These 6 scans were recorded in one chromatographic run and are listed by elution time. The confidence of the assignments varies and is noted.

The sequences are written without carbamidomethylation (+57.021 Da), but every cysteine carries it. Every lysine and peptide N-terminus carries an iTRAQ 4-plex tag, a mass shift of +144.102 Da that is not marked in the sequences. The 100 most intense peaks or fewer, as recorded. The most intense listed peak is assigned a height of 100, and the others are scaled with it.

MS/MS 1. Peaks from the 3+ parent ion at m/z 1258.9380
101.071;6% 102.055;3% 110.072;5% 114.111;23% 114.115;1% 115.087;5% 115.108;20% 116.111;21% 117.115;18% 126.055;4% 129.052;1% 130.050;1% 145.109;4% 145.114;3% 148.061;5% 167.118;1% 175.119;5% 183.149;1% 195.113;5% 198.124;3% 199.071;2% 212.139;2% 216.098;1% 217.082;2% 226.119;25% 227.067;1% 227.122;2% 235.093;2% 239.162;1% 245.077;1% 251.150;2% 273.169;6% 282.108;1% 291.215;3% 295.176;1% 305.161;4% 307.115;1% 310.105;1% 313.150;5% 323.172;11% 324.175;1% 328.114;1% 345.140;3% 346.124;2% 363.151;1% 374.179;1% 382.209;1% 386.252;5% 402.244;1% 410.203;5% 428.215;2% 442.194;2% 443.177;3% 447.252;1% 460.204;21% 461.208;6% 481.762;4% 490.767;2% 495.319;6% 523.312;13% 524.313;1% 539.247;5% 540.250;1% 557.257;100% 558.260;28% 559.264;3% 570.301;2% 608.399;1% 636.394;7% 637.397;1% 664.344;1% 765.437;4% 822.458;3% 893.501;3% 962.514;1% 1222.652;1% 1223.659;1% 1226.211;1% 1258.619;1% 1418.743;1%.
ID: QLHIEGASLELSDDDTESKTSDVNDTQPPQSE isolated at M+1 (fair); QLHIEGASLELSDDDTESKTSDVN(deam)DTQPPQSE (speculative)
Deamidation and a 13C precursor both add about 1 Da.
Peak labels (best match): [(557.257, "y5+"), (558.260, "y5+ M+1"), (226.119, "internal QP"), (114.111, "reporter ion"), (460.204, "y4+"), (116.111, "reporter ion"), (115.108, "reporter ion"), (117.115, "reporter ion"), (523.312, "b3+"), (323.172, "internal QPP"), (636.394, "b4+"), (495.319, "a3+"), (101.071, "imm(Q)"), (273.169, "b1+"), (461.208, "y4+ M+1"), (539.247, "y5-H2O+"), (313.150, "internal PQS"), (148.061, "y1+"), (195.113, "internal PP"), (110.072, "imm(H)"), (386.252, "b2+"), (410.203, "internal PPQS"), (765.437, "b5+"), (481.762, "b8-H2O++"), (145.109, "tag ion"), (345.140, "y3-H2O+"), (102.055, "imm(E)"), (198.124, "internal QP-CO"), (443.177, "y4-NH3+"), (822.458, "b6+"), (559.264, "y5+ M+2"), (893.501, "b7+"), (227.122, "internal QP M+1"), (346.124, "y3-NH3+"), (442.194, "y4-H2O+"), (235.093, "y2+"), (490.767, "b8++"), (251.150, "internal LH"), (217.082, "y2-H2O+"), (637.397, "b4+ M+1"), (962.514, "b8-H2O+"), (608.399, "a4+"), (1223.659, "b10+ M+1"), (363.151, "y3+"), (524.313, "b3+ M+1"), (216.098, "internal QS"), (447.252, "b7++"), (167.118, "internal PP-CO"), (1222.652, "b10+"), (130.050, "y1-H2O+"), (540.250, "y5-H2O+ M+1"), (324.175, "internal QPP M+1"), (114.115, "reporter ion")]

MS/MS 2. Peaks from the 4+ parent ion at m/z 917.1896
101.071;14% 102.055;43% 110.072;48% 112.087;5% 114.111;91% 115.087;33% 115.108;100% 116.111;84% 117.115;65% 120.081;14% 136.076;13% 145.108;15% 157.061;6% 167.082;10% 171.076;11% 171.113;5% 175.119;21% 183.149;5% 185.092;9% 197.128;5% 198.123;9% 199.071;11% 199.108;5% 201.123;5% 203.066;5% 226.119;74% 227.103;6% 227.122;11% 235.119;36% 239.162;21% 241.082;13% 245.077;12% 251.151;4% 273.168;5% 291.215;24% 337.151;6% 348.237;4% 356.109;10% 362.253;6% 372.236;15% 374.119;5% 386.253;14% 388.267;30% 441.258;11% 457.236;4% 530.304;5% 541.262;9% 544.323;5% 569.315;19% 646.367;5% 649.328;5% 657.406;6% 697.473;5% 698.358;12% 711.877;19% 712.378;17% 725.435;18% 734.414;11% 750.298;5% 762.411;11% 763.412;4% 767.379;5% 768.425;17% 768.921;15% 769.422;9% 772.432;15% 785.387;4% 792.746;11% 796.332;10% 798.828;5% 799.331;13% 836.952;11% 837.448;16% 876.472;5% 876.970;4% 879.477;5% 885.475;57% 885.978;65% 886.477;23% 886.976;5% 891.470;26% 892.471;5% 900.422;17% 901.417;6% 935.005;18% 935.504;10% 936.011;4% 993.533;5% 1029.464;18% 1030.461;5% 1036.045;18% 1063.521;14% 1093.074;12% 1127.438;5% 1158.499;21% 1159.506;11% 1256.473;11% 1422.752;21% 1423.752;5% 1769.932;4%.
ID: LNS(ph)QESDEEPQISDVPHISKGDMAAQITTR isolated at M+1 (good)
Peak labels: [(115.108, "reporter ion"), (114.111, "reporter ion"), (116.111, "reporter ion"), (885.978, "y15++ M+1"), (117.115, "reporter ion"), (885.475, "y15++"), (110.072, "imm(H)"), (102.055, "imm(E)"), (891.470, "y8+"), (886.477, "y15++ M+2"), (175.119, "y1+"), (1422.752, "y12+"), (1158.499, "b9-H3PO4+"), (569.315, "b4-H3PO4+"), (711.877, "y12++"), (1029.464, "b8-H3PO4+"), (1036.045, "y18++"), (935.005, "y16++"), (768.425, "y13++"), (900.422, "b7-H3PO4+"), (712.378, "y12++ M+1"), (837.448, "y14++ M+1"), (768.921, "y13++ M+1"), (145.108, "tag ion"), (372.236, "b2+"), (101.071, "imm(Q)"), (1063.521, "y10+"), (698.358, "b5-H3PO4+"), (1256.473, "b9+"), (836.952, "y14++"), (441.258, "b3-H3PO4+"), (1159.506, "b9-H3PO4+ M+1"), (796.332, "b5+"), (356.109, "internal DEE-H2O"), (935.504, "y16++ M+1"), (769.422, "y13++ M+2"), (541.262, "internal PQISD"), (901.417, "b7-H3PO4+ M+1"), (886.976, "y15++ M+3"), (1127.438, "b8+"), (1030.461, "b8-H3PO4+ M+1"), (892.471, "y8+ M+1"), (876.472, "y15-H2O++"), (1423.752, "y12+ M+1"), (374.119, "internal DEE"), (112.087, "imm(R-NH3)"), (785.387, "b6-H3PO4+"), (936.011, "y16++ M+2"), (876.970, "y15-H2O++ M+1"), (1769.932, "y15+")]

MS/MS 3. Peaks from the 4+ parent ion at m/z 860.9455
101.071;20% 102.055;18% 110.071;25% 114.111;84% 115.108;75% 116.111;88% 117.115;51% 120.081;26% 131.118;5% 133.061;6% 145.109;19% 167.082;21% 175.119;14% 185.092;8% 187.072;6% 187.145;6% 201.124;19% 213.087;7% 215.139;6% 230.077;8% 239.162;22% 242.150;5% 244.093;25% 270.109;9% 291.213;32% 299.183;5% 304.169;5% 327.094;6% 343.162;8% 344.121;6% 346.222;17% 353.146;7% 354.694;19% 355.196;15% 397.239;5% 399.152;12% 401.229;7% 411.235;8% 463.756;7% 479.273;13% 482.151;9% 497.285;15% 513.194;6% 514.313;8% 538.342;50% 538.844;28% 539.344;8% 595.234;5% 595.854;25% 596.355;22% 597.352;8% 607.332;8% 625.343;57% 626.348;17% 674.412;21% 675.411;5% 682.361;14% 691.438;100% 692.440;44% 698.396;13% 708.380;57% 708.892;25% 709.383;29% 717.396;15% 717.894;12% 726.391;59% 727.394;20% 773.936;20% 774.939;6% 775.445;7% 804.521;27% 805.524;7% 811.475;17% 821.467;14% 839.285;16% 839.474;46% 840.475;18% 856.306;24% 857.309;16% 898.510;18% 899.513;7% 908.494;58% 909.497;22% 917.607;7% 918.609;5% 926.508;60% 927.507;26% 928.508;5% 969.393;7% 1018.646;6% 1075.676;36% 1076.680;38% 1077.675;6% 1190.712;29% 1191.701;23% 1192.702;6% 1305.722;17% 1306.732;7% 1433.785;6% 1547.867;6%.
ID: PGPTQTLSPNGENNNDIIQDN(deam)GTIIPFRK isolated at M+1 (good)
Peak labels: [(691.438, "y4+"), (116.111, "reporter ion"), (114.111, "reporter ion"), (115.108, "reporter ion"), (926.508, "b8+"), (726.391, "b6+"), (908.494, "b8-H2O+"), (625.343, "b5+"), (708.380, "b6-H2O+"), (117.115, "reporter ion"), (538.342, "y8++"), (839.474, "b7+"), (692.440, "y4+ M+1"), (1076.680, "y8+ M+1"), (1075.676, "y8+"), (291.213, "y1+"), (709.383, "b6-H2O+ M+1"), (1190.712, "y9+"), (538.844, "y8++ M+1"), (804.521, "y5+"), (927.507, "b8+ M+1"), (120.081, "imm(F)"), (595.854, "y9++"), (244.093, "internal EN"), (909.497, "b8-H2O+ M+1"), (596.355, "y9++ M+1"), (674.412, "y4-NH3+"), (167.082, "internal SP-H2O"), (727.394, "b6+ M+1"), (773.936, "y12++"), (101.071, "imm(Q)"), (201.124, "internal LS"), (145.109, "tag ion"), (840.475, "b7+ M+1"), (898.510, "a8+"), (102.055, "imm(E)"), (1305.722, "y10+"), (626.348, "b5+ M+1"), (811.475, "a7+"), (346.222, "y4++"), (497.285, "b4+"), (717.396, "y11++"), (821.467, "b7-H2O+"), (698.396, "a6+"), (479.273, "b4-H2O+"), (717.894, "y11++ M+1"), (343.162, "internal NDI"), (230.077, "internal ND"), (185.092, "internal SP"), (607.332, "b5-H2O+"), (539.344, "y8++ M+2"), (597.352, "a5+"), (514.313, "internal IPFR"), (401.229, "internal PFR"), (1306.732, "y10+ M+1"), (899.513, "a8+ M+1"), (917.607, "y6+"), (805.524, "y5+ M+1"), (1433.785, "y11+"), (1018.646, "y7+"), (187.145, "internal TL-CO"), (215.139, "internal TL"), (344.121, "internal NND"), (1077.675, "y8+ M+2"), (187.072, "internal GE"), (918.609, "y6+ M+1"), (675.411, "y4-NH3+ M+1"), (928.508, "b8+ M+2"), (242.150, "internal IQ"), (299.183, "b2+")]

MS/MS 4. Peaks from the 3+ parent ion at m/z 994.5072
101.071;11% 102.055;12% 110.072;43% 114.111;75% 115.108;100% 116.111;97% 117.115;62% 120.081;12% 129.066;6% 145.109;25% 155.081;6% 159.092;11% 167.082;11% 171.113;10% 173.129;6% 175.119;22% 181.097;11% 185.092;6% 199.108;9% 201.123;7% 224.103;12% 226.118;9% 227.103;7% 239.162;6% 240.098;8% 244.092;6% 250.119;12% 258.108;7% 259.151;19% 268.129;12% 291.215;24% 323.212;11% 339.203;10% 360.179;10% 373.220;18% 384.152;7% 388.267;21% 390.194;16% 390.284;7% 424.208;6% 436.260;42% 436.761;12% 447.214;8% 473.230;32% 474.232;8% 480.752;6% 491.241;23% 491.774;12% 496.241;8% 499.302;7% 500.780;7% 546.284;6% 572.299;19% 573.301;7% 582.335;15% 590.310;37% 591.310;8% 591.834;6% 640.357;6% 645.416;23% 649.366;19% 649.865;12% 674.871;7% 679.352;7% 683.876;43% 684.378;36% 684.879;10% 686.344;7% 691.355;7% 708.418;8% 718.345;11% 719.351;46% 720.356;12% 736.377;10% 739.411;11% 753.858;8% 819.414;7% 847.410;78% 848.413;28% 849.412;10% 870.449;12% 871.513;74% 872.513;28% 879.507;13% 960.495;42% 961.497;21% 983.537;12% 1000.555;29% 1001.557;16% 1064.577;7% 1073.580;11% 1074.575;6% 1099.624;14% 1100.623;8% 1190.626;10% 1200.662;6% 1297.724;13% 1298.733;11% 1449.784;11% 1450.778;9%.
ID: NMTVEQLLTGSPTS(ph)PTVEPEKPTR isolated at M+1 (fair); NMTVEQLLTGS(ph)PTSPTVEPEKPTR isolated at M+1 (speculative)
Positional isomers that this scan does not fully resolve.
Peak labels (best match): [(115.108, "reporter ion"), (116.111, "reporter ion"), (847.410, "b6+"), (114.111, "reporter ion"), (871.513, "y6+"), (117.115, "reporter ion"), (719.351, "b5+"), (683.876, "y11-H3PO4++"), (436.260, "y6++"), (960.495, "b7+"), (590.310, "b4+"), (684.378, "y11-H3PO4++ M+1"), (473.230, "b3-H2O+"), (1000.555, "y7+"), (848.413, "b6+ M+1"), (872.513, "y6+ M+1"), (145.109, "tag ion"), (645.416, "y4+"), (491.241, "b3+"), (175.119, "y1+"), (961.497, "b7+ M+1"), (572.299, "b4-H2O+"), (649.366, "y10++"), (259.151, "b1+"), (373.220, "y3+"), (390.194, "b2+"), (1001.557, "y7+ M+1"), (1099.624, "y8+"), (1297.724, "y10+"), (720.356, "b5+ M+1"), (102.055, "imm(E)"), (983.537, "y7-NH3+"), (436.761, "y6++ M+1"), (649.865, "y10++ M+1"), (491.774, "y7-H2O++"), (101.071, "imm(Q)"), (181.097, "internal PT-H2O"), (1298.733, "y10+ M+1"), (167.082, "internal SP-H2O"), (323.212, "y4++"), (1073.580, "b8+"), (684.879, "y11-H3PO4++ M+2"), (171.113, "internal PT-CO"), (849.412, "b6+ M+2"), (199.108, "internal PT"), (1100.623, "y8+ M+1"), (474.232, "b3-H2O+ M+1"), (240.098, "internal EQ-H2O"), (591.310, "b4+ M+1"), (258.108, "internal EQ"), (500.780, "y7++"), (499.302, "internal PEK"), (691.355, "a5+"), (819.414, "a6+"), (201.123, "internal TV"), (227.103, "internal EP"), (573.301, "b4-H2O+ M+1"), (1200.662, "y9+"), (1074.575, "b8+ M+1"), (591.834, "y9-H2O++"), (185.092, "internal SP"), (640.357, "y10-H2O++"), (173.129, "internal TV-CO")]

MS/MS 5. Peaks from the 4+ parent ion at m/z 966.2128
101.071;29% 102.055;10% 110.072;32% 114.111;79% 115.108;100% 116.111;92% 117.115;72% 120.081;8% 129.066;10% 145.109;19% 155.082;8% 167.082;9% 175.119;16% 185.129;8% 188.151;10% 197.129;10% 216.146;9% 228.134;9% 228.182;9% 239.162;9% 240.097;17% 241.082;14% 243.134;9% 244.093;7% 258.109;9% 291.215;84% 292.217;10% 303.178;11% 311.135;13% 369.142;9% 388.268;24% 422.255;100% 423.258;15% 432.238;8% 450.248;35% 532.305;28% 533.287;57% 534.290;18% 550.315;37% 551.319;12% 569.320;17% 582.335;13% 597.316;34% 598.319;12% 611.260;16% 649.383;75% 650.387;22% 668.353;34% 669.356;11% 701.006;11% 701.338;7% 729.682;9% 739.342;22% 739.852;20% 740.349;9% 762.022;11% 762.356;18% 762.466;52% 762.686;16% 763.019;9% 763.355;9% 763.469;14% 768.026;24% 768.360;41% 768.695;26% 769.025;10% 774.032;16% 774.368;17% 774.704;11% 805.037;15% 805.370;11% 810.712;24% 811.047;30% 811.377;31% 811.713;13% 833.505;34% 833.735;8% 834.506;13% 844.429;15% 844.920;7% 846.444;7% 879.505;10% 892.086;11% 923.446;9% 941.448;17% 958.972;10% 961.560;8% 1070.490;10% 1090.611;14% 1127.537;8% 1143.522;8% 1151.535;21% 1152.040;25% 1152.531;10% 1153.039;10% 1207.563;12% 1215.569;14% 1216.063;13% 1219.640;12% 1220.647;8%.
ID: ASFFAASDENHRPLSAASNS(ph)DQLEEQALVQMK isolated at M+2 (tentative); ASFFAASDENHRPLSAAS(ph)NSDQLEEQALVQMK isolated at M+2 (tentative); ASFFAASDENHRPLS(ph)AASNSDQLEEQALVQMK isolated at M+2 (speculative)
Positional isomers that this scan does not fully resolve.
Peak labels (best match): [(422.255, "y2+"), (115.108, "reporter ion"), (116.111, "reporter ion"), (291.215, "y1+"), (114.111, "reporter ion"), (649.383, "y4+"), (117.115, "reporter ion"), (533.287, "y3-NH3+"), (762.466, "y5+"), (550.315, "y3+"), (450.248, "b3+"), (668.353, "b5+"), (597.316, "b4+"), (833.505, "y6+"), (110.072, "imm(H)"), (101.071, "imm(Q)"), (532.305, "y3-H2O+"), (1152.040, "b21-H3PO4++ M+1"), (739.342, "b12++"), (650.387, "y4+ M+1"), (1151.535, "b21-H3PO4++"), (145.109, "tag ion"), (534.290, "y3-NH3+ M+1"), (240.097, "internal EQ-H2O"), (941.448, "b8+"), (569.320, "a4+"), (844.429, "b14++"), (423.258, "y2+ M+1"), (1215.569, "y31+++"), (1090.611, "y8+"), (834.506, "y6+ M+1"), (598.319, "b4+ M+1"), (551.319, "y3+ M+1"), (1219.640, "y9+"), (669.356, "b5+ M+1"), (303.178, "b2+"), (1070.490, "b9+"), (102.055, "imm(E)"), (958.972, "b17++"), (188.151, "a1+"), (292.217, "y1+ M+1"), (258.109, "internal EQ"), (923.446, "b16++"), (216.146, "b1+"), (228.134, "internal VQ"), (243.134, "internal LE"), (185.129, "internal AL"), (961.560, "y7+"), (1220.647, "y9+ M+1"), (120.081, "imm(F)"), (432.238, "b3-H2O+"), (244.093, "internal EN")]

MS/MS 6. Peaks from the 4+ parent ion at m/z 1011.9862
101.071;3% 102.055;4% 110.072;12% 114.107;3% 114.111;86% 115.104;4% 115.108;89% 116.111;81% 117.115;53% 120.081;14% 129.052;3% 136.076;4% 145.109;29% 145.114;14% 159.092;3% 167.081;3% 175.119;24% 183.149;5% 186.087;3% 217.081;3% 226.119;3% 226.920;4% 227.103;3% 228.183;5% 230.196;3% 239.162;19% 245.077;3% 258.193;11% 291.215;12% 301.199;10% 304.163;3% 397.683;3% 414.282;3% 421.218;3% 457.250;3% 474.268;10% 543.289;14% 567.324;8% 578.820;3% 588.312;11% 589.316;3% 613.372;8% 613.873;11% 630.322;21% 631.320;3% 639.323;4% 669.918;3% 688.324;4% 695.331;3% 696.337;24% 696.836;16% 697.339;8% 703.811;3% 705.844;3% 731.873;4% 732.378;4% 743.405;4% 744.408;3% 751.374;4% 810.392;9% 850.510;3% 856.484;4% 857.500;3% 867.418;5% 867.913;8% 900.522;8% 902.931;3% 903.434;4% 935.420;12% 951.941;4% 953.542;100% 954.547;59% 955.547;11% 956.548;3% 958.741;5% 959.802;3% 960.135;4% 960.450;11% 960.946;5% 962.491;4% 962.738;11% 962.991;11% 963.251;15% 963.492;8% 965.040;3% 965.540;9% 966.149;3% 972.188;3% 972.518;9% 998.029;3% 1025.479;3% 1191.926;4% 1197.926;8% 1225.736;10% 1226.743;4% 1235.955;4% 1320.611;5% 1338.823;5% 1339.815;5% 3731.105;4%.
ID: ISENYS(ph)DKS(ph)DVENADESSSSILKPLISPAAER isolated at M+1 (good); ISENYS(ph)DKS(ph)DVEN(deam)ADESSSSILKPLISPAAER (speculative)
Deamidation and a 13C precursor both add about 1 Da.
Peak labels (best match): [(953.542, "y9+"), (115.108, "reporter ion"), (114.111, "reporter ion"), (116.111, "reporter ion"), (954.547, "y9+ M+1"), (117.115, "reporter ion"), (145.109, "tag ion"), (175.119, "y1+"), (630.322, "y6+"), (543.289, "y5+"), (935.420, "b7-H3PO4+"), (613.873, "y10++ M+1"), (588.312, "b4+"), (955.547, "y9+ M+2"), (258.193, "b1+"), (1225.736, "y10+"), (474.268, "b3+"), (965.540, "y17++ M+1"), (613.372, "y10++"), (900.522, "y16++"), (1339.815, "y11+ M+1"), (1338.823, "y11+"), (856.484, "y8+"), (102.055, "imm(E)"), (115.104, "reporter ion"), (743.405, "y7+"), (1226.743, "y10+ M+1"), (751.374, "b5+"), (136.076, "imm(Y)"), (631.320, "y6+ M+1"), (965.040, "y17++"), (669.918, "y11++"), (114.107, "reporter ion"), (956.548, "y9+ M+3"), (744.408, "y7+ M+1"), (304.163, "y2+"), (589.316, "b4+ M+1"), (230.196, "a1+")]

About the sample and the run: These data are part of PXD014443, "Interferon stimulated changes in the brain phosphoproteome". Biological source: Mus musculus. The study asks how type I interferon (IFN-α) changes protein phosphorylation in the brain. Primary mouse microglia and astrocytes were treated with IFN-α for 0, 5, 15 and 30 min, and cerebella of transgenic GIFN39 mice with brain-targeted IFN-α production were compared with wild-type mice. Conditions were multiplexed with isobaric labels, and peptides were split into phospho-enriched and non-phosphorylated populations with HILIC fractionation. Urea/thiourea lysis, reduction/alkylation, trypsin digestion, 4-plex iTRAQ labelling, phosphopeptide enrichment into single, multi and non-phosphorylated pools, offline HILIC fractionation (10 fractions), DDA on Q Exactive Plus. Protease: trypsin.